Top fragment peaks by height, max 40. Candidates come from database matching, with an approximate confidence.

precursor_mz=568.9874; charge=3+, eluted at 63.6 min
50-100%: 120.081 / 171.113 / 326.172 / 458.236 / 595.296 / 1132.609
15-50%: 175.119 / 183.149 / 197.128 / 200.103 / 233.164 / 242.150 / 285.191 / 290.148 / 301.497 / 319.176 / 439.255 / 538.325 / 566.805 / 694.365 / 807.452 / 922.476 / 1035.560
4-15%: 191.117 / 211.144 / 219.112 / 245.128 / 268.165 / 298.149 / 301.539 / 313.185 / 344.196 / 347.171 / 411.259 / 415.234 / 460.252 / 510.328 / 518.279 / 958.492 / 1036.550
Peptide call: LGAAFLPLDLVHPADR, 0.99
PTMs: none
Chemical formula: C79H125N21O21
Bond coverage: 13 of 15
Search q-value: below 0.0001
Measured neutral mass: 1703.940 Da
Annotated peaks:
y1 175.119
y2 290.148
y4 458.236
y5 595.296
y5^2 298.149
y6 694.365
y7 807.452
y8 922.476
y9 1035.560
y9^2 518.279
y10 1132.609
y10^2 566.805
b2 171.113
b3 242.150
b4 313.185
b5 460.252
a4 285.191
internal LP-CO 183.149
internal AF-CO 191.117
internal GAA 200.103
internal LP 211.144
internal AF 219.112
internal PLD 326.172
internal GAAF 347.171
internal LPLD 439.255
internal PLDLV 538.325
immonium F 120.081

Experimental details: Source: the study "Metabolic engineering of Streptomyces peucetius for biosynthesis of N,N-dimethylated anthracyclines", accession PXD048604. The sample material stems from Streptomyces peucetius subsp. caesius. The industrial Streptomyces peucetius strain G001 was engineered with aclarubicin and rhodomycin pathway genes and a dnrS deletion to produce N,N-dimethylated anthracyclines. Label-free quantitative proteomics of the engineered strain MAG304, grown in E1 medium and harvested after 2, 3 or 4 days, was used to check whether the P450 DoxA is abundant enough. The digestion used trypsin. Instrument: Q Exactive HF, HCD.